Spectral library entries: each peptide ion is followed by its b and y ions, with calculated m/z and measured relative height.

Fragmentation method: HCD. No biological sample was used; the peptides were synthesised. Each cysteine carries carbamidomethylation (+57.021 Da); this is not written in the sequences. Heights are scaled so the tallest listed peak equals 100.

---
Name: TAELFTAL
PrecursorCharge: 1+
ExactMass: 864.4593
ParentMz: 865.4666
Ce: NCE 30
msms:
  132.102: 7  # y1
  173.092: 47  # b2
  203.139: 12  # y2
  302.135: 100  # b3
  304.187: 6  # y3
  415.219: 49  # b4
  451.255: 6  # y4
  562.287: 9  # b5
  663.335: 4  # b6

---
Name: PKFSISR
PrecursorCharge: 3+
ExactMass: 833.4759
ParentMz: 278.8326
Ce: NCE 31
msms:
  175.119: 29  # y1
  226.155: 9  # b2
  262.151: 100  # y2
  373.223: 6  # b3
  375.235: 9  # y3
  460.255: 3  # b4
  462.267: 8  # y4
  609.336: 5  # y5

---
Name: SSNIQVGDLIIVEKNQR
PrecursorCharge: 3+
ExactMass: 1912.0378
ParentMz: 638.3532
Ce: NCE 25
msms:
  175.071: 5  # b2
  289.114: 14  # b3
  402.198: 15  # b4
  417.220: 2  # y3
  530.257: 4  # b5
  545.315: 2  # y4
  556.843: 3  # y9++
  614.356: 2  # y10++
  629.325: 5  # b6
  642.867: 53  # y11++
  674.358: 3  # y5
  692.401: 55  # y12++
  748.920: 3  # b14++
  756.431: 100  # y13++
  773.426: 4  # y6
  812.973: 29  # y14++
  869.994: 17  # y15++
  886.510: 5  # y7
  913.510: 1  # y16++
  999.595: 2  # y8

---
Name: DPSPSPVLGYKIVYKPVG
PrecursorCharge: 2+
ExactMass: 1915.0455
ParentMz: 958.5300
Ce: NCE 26
msms:
  213.087: 8  # b2
  272.160: 83  # y3
  300.119: 14  # b3
  397.172: 3  # b4
  400.255: 15  # y4
  484.204: 10  # b5
  563.319: 9  # y5
  662.387: 6  # y6
  680.325: 8  # b7
  716.932: 17  # y13++
  758.906: 3  # b14++
  775.471: 3  # y7
  793.409: 10  # b8
  808.974: 56  # y15++
  822.953: 25  # b15++
  852.490: 22  # y16++
  871.480: 4  # b16++
  901.017: 100  # y17++
  921.014: 16  # b17++
  1013.494: 5  # b10
  1066.630: 4  # y9
  1123.651: 10  # y10
  1254.673: 5  # b12
  1353.741: 16  # b13
  1432.856: 18  # y13
  1516.805: 13  # b14
  1519.888: 4  # y14
  1616.941: 7  # y15
  1644.900: 20  # b15

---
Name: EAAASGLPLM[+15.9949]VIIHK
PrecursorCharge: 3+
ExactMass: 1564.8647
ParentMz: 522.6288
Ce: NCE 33
msms:
  147.113: 10  # y1
  201.087: 15  # b2
  272.124: 5  # b3
  284.172: 18  # y2
  378.725: 2  # y6++
  397.256: 13  # y3
  435.267: 3  # y7++
  483.794: 100  # y8++
  487.215: 2  # b6
  510.340: 11  # y4
  540.336: 6  # y9++
  568.847: 4  # y10++
  600.299: 4  # b7
  609.408: 14  # y5
  612.363: 6  # y11++
  647.881: 3  # y12++
  683.400: 10  # y13++
  756.444: 19  # y6
  869.528: 12  # y7
  966.581: 62  # y8
  1136.686: 2  # y10
  1223.718: 2  # y11

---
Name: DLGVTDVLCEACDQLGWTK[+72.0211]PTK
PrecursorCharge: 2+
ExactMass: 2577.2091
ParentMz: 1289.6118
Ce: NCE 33
msms:
  147.113: 20  # y1
  229.118: 35  # b2
  248.160: 21  # y2
  286.140: 75  # b3
  345.213: 100  # y3
  385.208: 34  # b4
  486.256: 9  # b5
  545.329: 33  # y4
  601.283: 14  # b6
  646.377: 23  # y5
  700.351: 20  # b7
  832.456: 14  # y6
  889.478: 38  # y7
  1002.562: 16  # y8
  1245.647: 13  # y10

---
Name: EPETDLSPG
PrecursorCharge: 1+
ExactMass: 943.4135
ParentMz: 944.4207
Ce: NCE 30
msms:
  173.092: 82  # y2
  227.103: 53  # b2
  260.124: 35  # y3
  572.220: 44  # b5
  685.304: 74  # b6
  772.336: 100  # b7

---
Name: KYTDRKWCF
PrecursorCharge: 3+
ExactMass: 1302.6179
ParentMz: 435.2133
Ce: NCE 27
msms:
  166.086: 14  # y1
  326.117: 10  # y2
  396.722: 2  # b6++
  398.700: 9  # y5++
  456.213: 1  # y6++
  489.761: 4  # b7++
  506.737: 25  # y7++
  508.240: 2  # b4
  512.196: 1  # y3
  569.777: 8  # b8++
  588.269: 100  # y8++
  664.341: 4  # b5
  796.392: 1  # y5
  911.419: 2  # y6
  1012.467: 1  # y7